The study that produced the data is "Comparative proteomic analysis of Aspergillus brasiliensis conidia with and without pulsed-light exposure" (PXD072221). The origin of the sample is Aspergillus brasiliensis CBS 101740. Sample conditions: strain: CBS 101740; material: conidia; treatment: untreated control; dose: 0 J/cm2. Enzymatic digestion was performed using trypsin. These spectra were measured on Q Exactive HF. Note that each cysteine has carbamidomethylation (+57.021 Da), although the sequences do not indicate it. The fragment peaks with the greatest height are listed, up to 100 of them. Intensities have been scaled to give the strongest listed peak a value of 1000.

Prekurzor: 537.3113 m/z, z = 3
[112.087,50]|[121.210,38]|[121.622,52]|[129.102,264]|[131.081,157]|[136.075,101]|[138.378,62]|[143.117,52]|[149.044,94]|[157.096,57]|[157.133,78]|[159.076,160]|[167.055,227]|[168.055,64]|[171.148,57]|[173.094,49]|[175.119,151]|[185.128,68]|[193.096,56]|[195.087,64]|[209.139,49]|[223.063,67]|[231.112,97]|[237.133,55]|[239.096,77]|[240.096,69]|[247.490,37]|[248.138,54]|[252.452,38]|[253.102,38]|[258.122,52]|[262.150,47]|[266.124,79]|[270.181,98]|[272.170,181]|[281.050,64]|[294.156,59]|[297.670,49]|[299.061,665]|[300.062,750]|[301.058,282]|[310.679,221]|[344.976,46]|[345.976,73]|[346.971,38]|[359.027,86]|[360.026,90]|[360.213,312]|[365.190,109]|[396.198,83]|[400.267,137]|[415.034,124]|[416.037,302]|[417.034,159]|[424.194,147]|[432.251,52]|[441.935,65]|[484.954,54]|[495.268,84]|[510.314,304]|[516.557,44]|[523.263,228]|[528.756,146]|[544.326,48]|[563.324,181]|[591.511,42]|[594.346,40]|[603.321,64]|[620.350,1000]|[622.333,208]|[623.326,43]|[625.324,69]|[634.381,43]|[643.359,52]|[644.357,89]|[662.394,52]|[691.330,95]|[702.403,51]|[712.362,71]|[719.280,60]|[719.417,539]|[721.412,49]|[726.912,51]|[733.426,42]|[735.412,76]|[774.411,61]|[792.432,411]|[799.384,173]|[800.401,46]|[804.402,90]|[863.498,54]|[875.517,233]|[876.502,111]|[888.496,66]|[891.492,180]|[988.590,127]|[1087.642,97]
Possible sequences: {"SAAGHVVLGVVGYKPR": 0.99}
PTMs: none
Monoisotopic mass: 1608.9100 Da
Mass error: +1.3 ppm
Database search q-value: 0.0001
Protein: Eukaryotic translation initiation factor 3 subunit D (ASPBRDRAFT_198517, A0A1L9UB42)
Location: 493-508
Organism: Aspergillus brasiliensis
Measured neutral mass: 1608.912 Da
Order not shown by the fragments: S1-A2, A3-G4
Matched peaks:
ion	m/z
immonium R-NH3	112.087
int GV-CO	129.102
a2	131.081
immonium Y	136.075
int GV	157.096
b2	159.076
y1	175.119
int GH	195.087
int HV-CO	209.139
int HV	237.133
int AGH	266.124
int VLG	270.181
y2	272.170
int GHV	294.156
y5++	310.679
y6++	360.213
int AGHV	365.190
a5	396.198
y3	400.267
b5	424.194
a6	495.268
b6	523.263
y10++	544.326
y4	563.324
y5-NH3	603.321
y5	620.350
b7	622.333
y12++	662.394
y6-NH3	702.403
y6	719.417
b8	735.412
b9-H2O	774.411
b9	792.432
y8	875.517
b10	891.492
y9	988.590
y10	1087.642